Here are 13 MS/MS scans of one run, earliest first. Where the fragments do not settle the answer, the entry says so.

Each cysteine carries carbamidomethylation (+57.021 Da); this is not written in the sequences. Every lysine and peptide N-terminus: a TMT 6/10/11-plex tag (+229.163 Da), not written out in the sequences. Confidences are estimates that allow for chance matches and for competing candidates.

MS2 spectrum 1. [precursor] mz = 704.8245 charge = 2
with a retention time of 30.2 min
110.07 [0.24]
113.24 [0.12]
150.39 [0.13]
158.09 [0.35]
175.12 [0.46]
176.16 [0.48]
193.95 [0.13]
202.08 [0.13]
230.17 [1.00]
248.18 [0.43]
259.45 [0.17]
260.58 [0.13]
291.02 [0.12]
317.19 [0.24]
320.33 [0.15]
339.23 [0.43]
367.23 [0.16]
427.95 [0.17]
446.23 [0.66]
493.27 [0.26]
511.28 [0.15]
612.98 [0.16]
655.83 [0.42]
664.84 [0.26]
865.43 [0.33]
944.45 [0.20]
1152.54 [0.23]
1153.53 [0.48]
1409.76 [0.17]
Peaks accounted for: Imm-H (110.07), y1-17 (158.09), y1 (175.12), intact tag (230.17), y3 (317.19), a1 (339.23), b1 (367.23), y4 (446.23), b3-18 (493.27), b3 (511.28), prec-98^2 (655.83), b7-98 (865.43)
Rank 1: HGSVS[Phospho]ADEAAR, 0.65; HGS[Phospho]VSADEAAR, 0.30
Too few site-determining ions to place the modification firmly.
Protein's organism: Homo sapiens

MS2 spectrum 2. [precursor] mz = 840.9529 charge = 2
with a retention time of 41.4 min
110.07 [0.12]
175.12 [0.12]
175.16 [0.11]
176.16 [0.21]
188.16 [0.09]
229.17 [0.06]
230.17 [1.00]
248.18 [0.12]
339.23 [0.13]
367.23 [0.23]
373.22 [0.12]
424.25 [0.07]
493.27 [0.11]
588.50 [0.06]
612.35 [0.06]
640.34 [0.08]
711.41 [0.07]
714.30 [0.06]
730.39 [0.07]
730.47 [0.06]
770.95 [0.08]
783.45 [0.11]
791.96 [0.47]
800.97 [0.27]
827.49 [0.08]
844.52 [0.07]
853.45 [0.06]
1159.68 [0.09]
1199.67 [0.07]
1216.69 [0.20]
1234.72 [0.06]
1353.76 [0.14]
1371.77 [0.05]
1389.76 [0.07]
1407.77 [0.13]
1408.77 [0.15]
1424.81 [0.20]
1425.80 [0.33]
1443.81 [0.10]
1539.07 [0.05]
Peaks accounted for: Imm-H (110.07), y1 (175.12), intact tag (230.17), a1 (339.23), b1 (367.23), y3 (373.22), b2 (424.25), b3-98 (493.27), b4-98 (640.34), y4 (730.47), prec-98^2 (791.96), y5-17 (827.49), y5 (844.52), b6-98 (853.45), y8-98 (1159.68), y9-98 (1216.69)
Rank 1: HGS[Phospho]FVNKPTR, 0.99
PTMs: phosphorylation on S3
Protein's organism: Homo sapiens

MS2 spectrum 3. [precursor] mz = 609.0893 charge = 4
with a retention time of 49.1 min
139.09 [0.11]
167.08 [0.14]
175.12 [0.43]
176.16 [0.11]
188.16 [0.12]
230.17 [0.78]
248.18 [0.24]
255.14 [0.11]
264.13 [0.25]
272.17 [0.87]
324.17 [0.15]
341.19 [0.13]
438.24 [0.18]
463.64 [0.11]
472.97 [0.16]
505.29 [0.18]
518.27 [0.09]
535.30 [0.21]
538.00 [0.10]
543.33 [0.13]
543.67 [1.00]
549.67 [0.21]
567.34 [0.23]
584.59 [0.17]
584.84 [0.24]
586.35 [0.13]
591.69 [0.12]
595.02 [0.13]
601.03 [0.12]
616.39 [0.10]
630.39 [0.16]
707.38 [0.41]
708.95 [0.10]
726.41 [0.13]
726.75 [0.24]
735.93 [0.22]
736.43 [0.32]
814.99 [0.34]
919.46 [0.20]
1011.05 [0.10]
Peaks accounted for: y1 (175.12), intact tag (230.17), y2-17 (255.14), y2 (272.17), y3-98 (341.19), y4-98 (438.24), b6^3 (472.97), y5-98 (535.30), b8^3 (543.67), b9^3 (567.34), prec-98^4 (584.59), prec-98^4 13C (584.84), b10^3 (601.03), y7-98 (707.38), b6^2 (708.95), b8^2 (814.99), y9-98 (919.46)
Rank 1: LKTEKEPDATPPS[Phospho]PR, 0.99
PTMs: phosphorylation on S13
Protein's organism: Homo sapiens

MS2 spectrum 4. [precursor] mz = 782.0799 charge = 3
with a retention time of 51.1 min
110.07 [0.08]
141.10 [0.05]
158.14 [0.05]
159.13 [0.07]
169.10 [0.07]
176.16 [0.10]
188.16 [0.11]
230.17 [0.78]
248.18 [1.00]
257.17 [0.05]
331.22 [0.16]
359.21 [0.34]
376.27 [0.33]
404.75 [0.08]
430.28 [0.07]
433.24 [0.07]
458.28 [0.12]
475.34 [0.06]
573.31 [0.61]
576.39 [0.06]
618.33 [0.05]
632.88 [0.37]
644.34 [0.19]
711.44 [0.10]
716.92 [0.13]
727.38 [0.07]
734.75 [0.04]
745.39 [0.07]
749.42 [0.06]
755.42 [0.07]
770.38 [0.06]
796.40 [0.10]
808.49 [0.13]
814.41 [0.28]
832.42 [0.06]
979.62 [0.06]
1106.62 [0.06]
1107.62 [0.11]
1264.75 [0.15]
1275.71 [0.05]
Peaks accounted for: Imm-H (110.07), intact tag (230.17), y2^2 (257.17), y1 (376.27), y5^2 (404.75), y4 (711.44), prec-98^3 (749.42), y5 (808.49)
Rank 1: RGS[Phospho]M[Oxidation]EQAPAVALPPTHK, 0.90
PTMs: phosphorylation on S3 and oxidation on M4
Protein's organism: Homo sapiens

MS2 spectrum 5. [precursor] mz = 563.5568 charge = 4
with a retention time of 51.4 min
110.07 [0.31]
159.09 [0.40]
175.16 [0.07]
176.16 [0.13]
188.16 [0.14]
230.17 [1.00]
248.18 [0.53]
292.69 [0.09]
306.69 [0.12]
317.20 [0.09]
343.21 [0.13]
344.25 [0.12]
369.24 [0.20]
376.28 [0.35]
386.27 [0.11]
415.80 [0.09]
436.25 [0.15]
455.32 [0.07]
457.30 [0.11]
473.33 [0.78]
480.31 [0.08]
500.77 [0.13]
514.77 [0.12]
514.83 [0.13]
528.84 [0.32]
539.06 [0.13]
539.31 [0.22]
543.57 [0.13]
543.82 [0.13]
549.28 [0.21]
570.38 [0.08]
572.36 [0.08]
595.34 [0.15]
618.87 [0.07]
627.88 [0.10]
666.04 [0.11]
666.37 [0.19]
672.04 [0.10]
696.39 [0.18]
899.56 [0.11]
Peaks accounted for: Imm-W (159.09), intact tag (230.17), b3^2 (306.69), y1 (376.28), b1 (386.27), y3^2 (415.80), y2-18 (455.32), y2 (473.33), y4^2 (480.31), b6^2 (514.77), y5^2 (528.84), prec-98^4 (539.06), prec-98^4 13C (539.31), b7-98^2 (549.28), b3-17 (595.34), y7-98^2 (627.88), b4-17 (696.39)
Rank 1: RPETWES[Phospho]PEKPK, 0.98
PTMs: phosphorylation on S7
Protein's organism: Homo sapiens

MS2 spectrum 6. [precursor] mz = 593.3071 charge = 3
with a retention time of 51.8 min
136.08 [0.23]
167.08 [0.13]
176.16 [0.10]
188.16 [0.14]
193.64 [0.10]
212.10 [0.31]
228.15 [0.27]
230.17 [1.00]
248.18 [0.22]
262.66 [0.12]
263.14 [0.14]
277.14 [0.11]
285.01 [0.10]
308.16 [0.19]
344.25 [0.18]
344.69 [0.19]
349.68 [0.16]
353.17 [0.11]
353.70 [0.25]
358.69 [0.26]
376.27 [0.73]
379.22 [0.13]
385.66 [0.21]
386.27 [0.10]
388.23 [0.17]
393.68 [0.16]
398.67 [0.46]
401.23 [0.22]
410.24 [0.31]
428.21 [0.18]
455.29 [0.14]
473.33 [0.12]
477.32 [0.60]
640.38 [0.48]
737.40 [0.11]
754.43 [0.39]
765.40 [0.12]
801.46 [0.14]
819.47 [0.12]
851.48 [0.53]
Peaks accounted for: Imm-Y (136.08), b1^2 (193.64), int(PN) (212.10), b2-98^2 (228.15), intact tag (230.17), b2^2 (277.14), b3-98^2 (308.16), b4-98^2 (358.69), y1 (376.27), b1 (386.27), b4-18^2 (398.67), b2-98 (455.29), y2 (477.32), y3 (640.38), y4-17 (737.40), y4 (754.43), y5 (851.48)
Rank 1: RS[Phospho]CTLPNYTK, 0.98
PTMs: phosphorylation on S2
Protein's organism: Homo sapiens

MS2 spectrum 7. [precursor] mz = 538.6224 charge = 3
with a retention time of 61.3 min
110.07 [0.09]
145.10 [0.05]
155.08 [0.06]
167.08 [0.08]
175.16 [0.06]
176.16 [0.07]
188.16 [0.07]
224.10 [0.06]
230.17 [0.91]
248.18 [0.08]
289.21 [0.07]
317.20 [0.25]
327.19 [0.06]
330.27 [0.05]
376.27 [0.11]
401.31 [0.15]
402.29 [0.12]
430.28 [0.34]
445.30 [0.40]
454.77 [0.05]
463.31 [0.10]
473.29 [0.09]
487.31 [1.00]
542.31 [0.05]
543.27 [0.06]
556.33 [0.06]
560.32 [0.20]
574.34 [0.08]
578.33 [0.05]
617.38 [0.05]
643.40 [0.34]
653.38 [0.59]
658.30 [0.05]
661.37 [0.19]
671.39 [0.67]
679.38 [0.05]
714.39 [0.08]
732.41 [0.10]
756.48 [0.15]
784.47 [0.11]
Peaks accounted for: int(GP) (155.08), intact tag (230.17), a1 (289.21), b1 (317.20), a2 (402.29), b2 (430.28), y2-98 (445.30), int(DK) (473.29), b3 (487.31), y2 (543.27), int(TDK-18) (556.33), y3-98 (560.32), int(TDK) (574.34), a5 (643.40), b5-18 (653.38), y3 (658.30), y4-98 (661.37), b5 (671.39), y5-98 (732.41), a6 (756.48), b6 (784.47)
Rank 1: SLGPSLATDKS[Phospho], 0.95
PTMs: phosphorylation on S11
Protein's organism: Homo sapiens

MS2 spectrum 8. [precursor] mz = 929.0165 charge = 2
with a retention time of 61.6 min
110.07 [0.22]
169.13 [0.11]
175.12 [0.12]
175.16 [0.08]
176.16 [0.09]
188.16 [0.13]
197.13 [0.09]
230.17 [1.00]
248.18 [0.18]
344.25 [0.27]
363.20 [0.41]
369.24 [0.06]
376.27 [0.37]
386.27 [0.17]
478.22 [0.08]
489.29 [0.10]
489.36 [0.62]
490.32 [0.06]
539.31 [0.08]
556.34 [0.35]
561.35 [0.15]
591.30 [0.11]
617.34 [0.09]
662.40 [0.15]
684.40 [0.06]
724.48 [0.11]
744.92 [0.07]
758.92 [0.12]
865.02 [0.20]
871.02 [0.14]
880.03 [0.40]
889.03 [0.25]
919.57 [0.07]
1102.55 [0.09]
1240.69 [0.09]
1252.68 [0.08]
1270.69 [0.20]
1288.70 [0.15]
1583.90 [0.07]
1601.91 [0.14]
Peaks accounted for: intact tag (230.17), y1 (376.27), b1 (386.27), y2 (489.36), b3-98 (556.34), b4-98 (684.40), prec-98^2 (880.03), y6 (919.57), b10-98 (1270.69)
Rank 1: RST[Phospho]QGVTLTDLK, 0.55; RS[Phospho]TQGVTLTDLK, 0.40
Too few site-determining ions to place the modification firmly.
Protein's organism: Homo sapiens

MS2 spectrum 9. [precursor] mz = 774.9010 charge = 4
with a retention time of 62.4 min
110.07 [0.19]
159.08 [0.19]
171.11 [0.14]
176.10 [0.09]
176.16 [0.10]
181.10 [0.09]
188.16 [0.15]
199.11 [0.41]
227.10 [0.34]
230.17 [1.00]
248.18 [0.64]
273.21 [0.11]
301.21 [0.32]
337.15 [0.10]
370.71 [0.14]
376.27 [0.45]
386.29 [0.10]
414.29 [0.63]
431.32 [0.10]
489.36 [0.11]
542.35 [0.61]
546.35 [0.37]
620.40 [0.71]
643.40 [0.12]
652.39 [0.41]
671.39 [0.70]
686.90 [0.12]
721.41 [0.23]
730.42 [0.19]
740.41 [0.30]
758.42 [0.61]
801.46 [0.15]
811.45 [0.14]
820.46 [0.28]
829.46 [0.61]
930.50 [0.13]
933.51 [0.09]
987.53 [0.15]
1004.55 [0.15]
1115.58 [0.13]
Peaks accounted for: int(SA) (159.08), int(PT-28) (171.11), int(PT-18) (181.10), int(PT) (199.11), int(PE) (227.10), intact tag (230.17), a1 (273.21), b1 (301.21), y1 (376.27), a2 (386.29), b2 (414.29), b3 (542.35), y5^2 (546.35), y3 (620.40), a4 (643.40), y7^2 (652.39), b4 (671.39), y8-98^2 (686.90), y9-98^2 (730.42), b5-18 (740.41), b5 (758.42), a6 (801.46), b6-18 (811.45), b6 (829.46), b7 (930.50), b8 (987.53), b9 (1115.58)
Rank 1: ALQESATGQPEPTSS[Phospho]PDNKPFK, 0.95
PTMs: phosphorylation on S15
Protein's organism: Homo sapiens

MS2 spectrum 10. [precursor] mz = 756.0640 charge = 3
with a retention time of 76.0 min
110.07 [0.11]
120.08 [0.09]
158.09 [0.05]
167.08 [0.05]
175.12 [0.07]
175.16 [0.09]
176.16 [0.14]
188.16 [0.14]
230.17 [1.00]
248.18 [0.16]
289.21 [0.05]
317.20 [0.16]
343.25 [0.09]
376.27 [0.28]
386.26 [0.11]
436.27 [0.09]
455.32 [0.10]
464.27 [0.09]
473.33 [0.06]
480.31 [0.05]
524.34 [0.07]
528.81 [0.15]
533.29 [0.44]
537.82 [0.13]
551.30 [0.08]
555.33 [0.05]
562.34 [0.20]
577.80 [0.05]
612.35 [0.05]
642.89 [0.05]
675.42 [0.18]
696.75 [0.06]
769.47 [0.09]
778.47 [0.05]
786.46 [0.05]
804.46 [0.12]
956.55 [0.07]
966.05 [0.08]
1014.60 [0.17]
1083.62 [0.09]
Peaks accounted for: Imm-F (120.08), intact tag (230.17), a1 (289.21), b1 (317.20), y1 (376.27), a2 (436.27), int(PK) (455.32), b2 (464.27), b3-98 (533.29), y3 (562.34), b6-98^2 (577.80), y4 (675.42), y10-98^2 (769.47), y5-18 (786.46), y5 (804.46), y7 (1014.60), y8-98 (1083.62)
Rank 1: SFS[Phospho]PKS[Phospho]PLELGEK, 0.99
PTMs: phosphorylation on S3 and phosphorylation on S6
Protein's organism: Homo sapiens

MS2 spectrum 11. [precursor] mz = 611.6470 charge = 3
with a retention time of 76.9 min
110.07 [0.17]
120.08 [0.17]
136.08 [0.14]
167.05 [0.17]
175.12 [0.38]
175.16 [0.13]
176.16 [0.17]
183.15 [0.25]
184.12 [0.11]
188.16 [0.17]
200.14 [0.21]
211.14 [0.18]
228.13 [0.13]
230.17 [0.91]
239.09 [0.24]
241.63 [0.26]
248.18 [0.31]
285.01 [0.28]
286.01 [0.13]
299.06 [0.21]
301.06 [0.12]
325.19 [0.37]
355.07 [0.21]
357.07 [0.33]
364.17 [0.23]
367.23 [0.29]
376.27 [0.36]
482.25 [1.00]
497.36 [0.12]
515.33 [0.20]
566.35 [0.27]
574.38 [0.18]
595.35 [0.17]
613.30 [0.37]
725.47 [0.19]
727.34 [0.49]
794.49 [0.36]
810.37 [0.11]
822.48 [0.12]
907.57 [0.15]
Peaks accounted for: Imm-H (110.07), y1 (175.12), int(LP-28) (183.15), b1^2 (184.12), int(LN-28) (200.14), int(LP) (211.14), int(LN) (228.13), intact tag (230.17), b2^2 (241.63), int(PLN) (325.19), b4^2 (364.17), b1 (367.23), b2 (482.25), y4 (515.33), y5-17 (595.35), b3 (613.30), y6 (725.47), b4 (727.34), y7-98 (794.49), b5-18 (810.37), y8-98 (907.57)
Rank 1: HDMNTLS[Phospho]LPLNIR, 0.99
PTMs: phosphorylation on S7
Protein's organism: Homo sapiens

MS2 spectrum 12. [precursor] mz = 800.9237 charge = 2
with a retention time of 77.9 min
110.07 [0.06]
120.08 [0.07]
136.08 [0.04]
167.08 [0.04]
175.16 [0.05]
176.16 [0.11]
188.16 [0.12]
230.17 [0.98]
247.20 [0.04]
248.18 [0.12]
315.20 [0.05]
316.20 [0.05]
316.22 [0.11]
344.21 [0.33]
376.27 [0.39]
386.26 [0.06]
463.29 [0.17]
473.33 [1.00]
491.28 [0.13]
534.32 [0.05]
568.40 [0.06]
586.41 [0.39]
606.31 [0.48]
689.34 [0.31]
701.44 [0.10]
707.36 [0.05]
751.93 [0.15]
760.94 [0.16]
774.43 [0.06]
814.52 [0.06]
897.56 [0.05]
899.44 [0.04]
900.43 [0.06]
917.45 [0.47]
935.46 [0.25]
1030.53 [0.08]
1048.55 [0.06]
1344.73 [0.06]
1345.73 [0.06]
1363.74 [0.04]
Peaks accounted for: Imm-F (120.08), intact tag (230.17), a1 (316.22), b1 (344.21), y1 (376.27), a2 (463.29), y2 (473.33), b2 (491.28), y3-18 (568.40), y3 (586.41), b3 (606.31), b4-98 (689.34), y4 (701.44), prec-98^2 (751.93), y5 (814.52), y6-98 (897.56), b6-98 (917.45)
Rank 1: NFDT[Phospho]LDLPK, 0.99
PTMs: phosphorylation on T4
Protein's organism: Homo sapiens

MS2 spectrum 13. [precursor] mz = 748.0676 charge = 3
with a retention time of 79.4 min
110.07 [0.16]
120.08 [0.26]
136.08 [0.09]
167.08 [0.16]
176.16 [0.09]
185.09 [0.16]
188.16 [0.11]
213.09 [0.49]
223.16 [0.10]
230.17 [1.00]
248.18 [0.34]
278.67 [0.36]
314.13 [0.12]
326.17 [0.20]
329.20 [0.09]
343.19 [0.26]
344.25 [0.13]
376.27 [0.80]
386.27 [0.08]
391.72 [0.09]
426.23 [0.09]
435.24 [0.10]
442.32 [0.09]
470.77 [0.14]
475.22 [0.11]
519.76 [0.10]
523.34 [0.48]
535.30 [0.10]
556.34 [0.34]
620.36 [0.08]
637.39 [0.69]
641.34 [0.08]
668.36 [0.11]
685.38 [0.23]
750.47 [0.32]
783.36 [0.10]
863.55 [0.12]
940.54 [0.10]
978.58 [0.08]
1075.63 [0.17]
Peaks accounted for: Imm-F (120.08), int(PS-18) (167.08), int(PS) (185.09), int(PD) (213.09), intact tag (230.17), b3-98^2 (278.67), int(EPS) (314.13), int(PDL) (326.17), b4-98^2 (343.19), y1 (376.27), b1 (386.27), b5-98^2 (391.72), b6-98^2 (435.24), b6-18^2 (475.22), y2 (523.34), b8-98^2 (535.30), b3-98 (556.34), y3-17 (620.36), y3 (637.39), b10-98^2 (641.34), b4-98 (685.38), y4 (750.47), b4 (783.36), y5 (863.55), y6 (978.58), y7 (1075.63)
Rank 1: RST[Phospho]EPSVTPDLLNFK, 0.65; RS[Phospho]TEPSVTPDLLNFK, 0.30
Too few site-determining ions to place the modification firmly.
Protein's organism: Homo sapiens

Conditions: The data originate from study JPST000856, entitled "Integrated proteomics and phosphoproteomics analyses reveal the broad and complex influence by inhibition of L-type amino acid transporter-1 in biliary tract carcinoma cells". The sample was obtained from Homo sapiens. Sample details: strain: KKU-213; material: biliary tract cancer cells; extract: IMAC phosphopeptide enrichment. Enzymatic digestion was performed using trypsin. MS instrument: Q Exactive.